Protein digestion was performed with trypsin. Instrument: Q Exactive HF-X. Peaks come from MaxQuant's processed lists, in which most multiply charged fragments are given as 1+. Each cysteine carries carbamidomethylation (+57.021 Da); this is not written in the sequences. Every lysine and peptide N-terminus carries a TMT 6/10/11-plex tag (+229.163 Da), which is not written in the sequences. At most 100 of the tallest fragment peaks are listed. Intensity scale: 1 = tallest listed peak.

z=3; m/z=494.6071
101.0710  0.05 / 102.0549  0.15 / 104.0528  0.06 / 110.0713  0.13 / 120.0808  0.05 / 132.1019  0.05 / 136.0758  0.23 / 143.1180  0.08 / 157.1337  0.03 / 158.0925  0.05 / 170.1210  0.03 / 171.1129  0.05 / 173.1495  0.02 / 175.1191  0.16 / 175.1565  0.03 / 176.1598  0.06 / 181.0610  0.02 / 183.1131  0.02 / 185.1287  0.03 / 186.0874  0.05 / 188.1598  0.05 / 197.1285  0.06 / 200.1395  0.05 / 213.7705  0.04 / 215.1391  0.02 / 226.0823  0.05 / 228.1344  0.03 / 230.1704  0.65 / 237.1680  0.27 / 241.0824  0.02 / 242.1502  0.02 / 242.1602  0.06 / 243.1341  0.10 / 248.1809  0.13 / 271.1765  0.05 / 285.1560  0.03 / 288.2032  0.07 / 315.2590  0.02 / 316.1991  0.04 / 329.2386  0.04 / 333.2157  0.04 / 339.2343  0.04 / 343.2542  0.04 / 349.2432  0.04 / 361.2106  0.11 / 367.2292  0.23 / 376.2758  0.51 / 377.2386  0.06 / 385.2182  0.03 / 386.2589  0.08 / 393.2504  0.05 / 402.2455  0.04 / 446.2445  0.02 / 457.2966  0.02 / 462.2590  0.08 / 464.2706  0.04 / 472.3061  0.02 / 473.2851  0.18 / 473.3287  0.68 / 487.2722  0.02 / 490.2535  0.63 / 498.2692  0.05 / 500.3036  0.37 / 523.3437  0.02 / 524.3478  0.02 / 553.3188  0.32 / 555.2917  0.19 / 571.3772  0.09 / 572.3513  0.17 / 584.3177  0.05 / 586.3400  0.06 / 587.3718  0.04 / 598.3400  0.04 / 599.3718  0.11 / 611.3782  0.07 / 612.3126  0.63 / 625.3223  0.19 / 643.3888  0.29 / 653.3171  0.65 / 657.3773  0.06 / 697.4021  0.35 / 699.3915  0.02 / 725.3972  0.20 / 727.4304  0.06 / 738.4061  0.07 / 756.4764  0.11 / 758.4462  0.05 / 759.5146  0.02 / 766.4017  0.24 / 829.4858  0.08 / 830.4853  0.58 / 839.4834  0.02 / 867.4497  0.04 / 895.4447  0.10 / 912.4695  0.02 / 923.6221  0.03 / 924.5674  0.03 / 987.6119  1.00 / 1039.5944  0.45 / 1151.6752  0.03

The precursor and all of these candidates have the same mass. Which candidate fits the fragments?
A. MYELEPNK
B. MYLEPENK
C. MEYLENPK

C, MEYLENPK. The number of matched b and y ions is 7 for A, 3 for B and 9 for C.

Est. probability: 99%
Annotated peaks: [(473.33, "y2+"), (653.32, "b3+"), (230.17, "whole tag"), (490.25, "b2+"), (376.28, "y1+"), (237.17, "y2++"), (766.40, "b4+"), (136.08, "Y immonium"), (625.32, "a3+"), (102.05, "E immonium"), (361.21, "b1+"), (895.44, "b5+"), (462.26, "a2+"), (738.41, "a4+"), (104.05, "M immonium"), (587.37, "y3+"), (333.22, "a1+"), (867.45, "a5+"), (699.39, "y4-NH3+")]